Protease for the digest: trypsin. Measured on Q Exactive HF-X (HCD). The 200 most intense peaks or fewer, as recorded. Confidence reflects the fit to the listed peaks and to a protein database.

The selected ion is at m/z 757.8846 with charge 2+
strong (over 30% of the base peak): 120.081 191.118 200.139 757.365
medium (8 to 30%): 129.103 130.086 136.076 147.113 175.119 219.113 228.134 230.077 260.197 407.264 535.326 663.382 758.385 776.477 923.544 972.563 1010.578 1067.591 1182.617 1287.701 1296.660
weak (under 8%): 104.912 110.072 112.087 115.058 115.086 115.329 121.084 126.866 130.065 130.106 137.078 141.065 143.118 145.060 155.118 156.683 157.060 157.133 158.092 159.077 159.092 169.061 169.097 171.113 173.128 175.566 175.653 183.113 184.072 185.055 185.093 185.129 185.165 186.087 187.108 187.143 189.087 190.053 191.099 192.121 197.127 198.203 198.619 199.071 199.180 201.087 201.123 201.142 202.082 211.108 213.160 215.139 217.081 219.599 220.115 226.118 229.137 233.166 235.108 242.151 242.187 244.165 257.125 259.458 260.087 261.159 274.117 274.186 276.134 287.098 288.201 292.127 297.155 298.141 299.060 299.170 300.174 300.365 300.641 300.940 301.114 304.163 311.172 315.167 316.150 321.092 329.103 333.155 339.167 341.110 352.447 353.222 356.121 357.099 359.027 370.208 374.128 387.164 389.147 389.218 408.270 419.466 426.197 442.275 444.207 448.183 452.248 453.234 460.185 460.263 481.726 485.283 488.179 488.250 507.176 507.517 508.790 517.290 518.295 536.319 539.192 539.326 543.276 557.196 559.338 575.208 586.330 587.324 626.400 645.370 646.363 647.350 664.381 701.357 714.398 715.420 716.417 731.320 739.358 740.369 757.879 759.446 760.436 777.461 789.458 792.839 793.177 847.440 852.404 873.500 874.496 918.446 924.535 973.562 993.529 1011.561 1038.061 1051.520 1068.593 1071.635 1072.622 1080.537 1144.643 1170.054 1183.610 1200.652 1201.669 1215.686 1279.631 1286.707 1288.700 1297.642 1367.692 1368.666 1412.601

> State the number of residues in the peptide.
Residues: 13.

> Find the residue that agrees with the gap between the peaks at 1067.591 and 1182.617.
The gap is 115.026, which matches aspartate (D), residue mass 115.027.

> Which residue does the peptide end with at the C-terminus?
Lysine, symbol K.

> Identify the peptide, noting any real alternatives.
FANDGSFLQQFLK
Confidence in the match: 99%
Close rivals: none

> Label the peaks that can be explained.
120.081: immonium F; 121.084: immonium F iso1; 129.103: y1-H2O; 130.086: y1-NH3; 130.106: y1-H2O iso1; 145.060: int(GS); 147.113: y1; 158.092: int(AN-CO); 186.087: int(AN); 191.118: a2; 192.121: a2 iso1; 202.082: int(ND-CO); 219.113: b2; 220.115: b2 iso1; 230.077: int(ND); 233.166: int(FL-CO); 235.108: int(SF); 242.151: int(LQ); 242.187: y2-H2O; 257.125: int(QQ); 260.087: int(DGS); 260.197: y2; 261.159: int(FL); 274.117: int(GSF-H2O); 276.134: int(QF); 287.098: int(NDG); 292.127: int(GSF); 301.114: int(AND); 333.155: b3; 370.208: int(LQQ); 374.128: int(NDGS); 389.218: int(FLQ); 407.264: y3; 408.270: y3 iso1; 448.183: b4; 488.179: b5-NH3; 518.295: y4-NH3; 535.326: y4; 575.208: b6-NH3; 646.363: y5-NH3; 663.382: y5; 664.381: y5 iso1; 923.544: y7; 1010.578: y8; 1067.591: y9; 1068.593: y9 iso1; 1182.617: y10; 1183.610: y10 iso1; 1279.631: y11-NH3; 1296.660: y11; 1367.692: y12; 1368.666: b12